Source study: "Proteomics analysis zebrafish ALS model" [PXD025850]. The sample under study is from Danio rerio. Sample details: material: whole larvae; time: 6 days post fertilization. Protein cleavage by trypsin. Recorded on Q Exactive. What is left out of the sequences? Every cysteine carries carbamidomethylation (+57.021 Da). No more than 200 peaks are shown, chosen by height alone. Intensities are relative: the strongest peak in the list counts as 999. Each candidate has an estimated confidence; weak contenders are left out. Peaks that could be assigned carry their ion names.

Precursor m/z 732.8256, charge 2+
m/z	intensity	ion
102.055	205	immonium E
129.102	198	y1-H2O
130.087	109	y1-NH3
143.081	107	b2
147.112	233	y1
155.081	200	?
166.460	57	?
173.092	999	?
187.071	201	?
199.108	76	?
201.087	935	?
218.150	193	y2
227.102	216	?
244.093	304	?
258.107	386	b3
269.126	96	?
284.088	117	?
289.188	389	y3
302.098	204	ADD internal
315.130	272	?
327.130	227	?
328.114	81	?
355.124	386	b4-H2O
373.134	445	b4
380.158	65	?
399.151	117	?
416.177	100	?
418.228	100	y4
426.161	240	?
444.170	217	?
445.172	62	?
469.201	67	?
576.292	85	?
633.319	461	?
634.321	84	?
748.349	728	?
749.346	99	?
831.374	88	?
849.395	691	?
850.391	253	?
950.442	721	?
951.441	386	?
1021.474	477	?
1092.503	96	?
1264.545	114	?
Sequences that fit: {"AADDDDNTKTEAAK": "99%"}
PTMs: none | Monoisotopic mass: 1463.6376 Da | Error: -0.6 ppm | Cleavages seen: 7 of 13 | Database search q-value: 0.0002 | From protein: Secretogranin-3 (scg3, A3KQQ9) | Residues: 375-388 | Residues the ladder does not order: D5-T10